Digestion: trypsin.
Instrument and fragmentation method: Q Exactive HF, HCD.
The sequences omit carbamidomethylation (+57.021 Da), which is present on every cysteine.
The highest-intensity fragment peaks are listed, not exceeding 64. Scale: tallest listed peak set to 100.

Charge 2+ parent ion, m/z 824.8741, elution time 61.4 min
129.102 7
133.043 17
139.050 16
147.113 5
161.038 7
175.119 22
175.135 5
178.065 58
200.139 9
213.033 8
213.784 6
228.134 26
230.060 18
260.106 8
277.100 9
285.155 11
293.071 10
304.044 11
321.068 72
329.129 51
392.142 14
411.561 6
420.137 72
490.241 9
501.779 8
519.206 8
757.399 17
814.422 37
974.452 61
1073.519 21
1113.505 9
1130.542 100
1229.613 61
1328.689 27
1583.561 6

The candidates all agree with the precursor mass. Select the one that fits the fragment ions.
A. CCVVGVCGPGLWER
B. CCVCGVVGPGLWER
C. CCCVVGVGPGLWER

Final answer: A, CCVVGVCGPGLWER. Count the b and y ions that match: 12 for A, 8 for B and 6 for C.

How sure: near certain, 99%
Fragment assignments: 175.12 [y1]; 490.24 [y3]; 757.40 [y6]; 814.42 [y7]; 974.45 [y8]; 1073.52 [y9]; 1130.54 [y10]; 1229.61 [y11]; 1328.69 [y12]; 321.07 [b2]; 420.14 [b3]; 519.21 [b4]; 1113.51 [y10-17]; 133.04 [a1]; 293.07 [a2]; 392.14 [a3]; 260.11 [int. CV]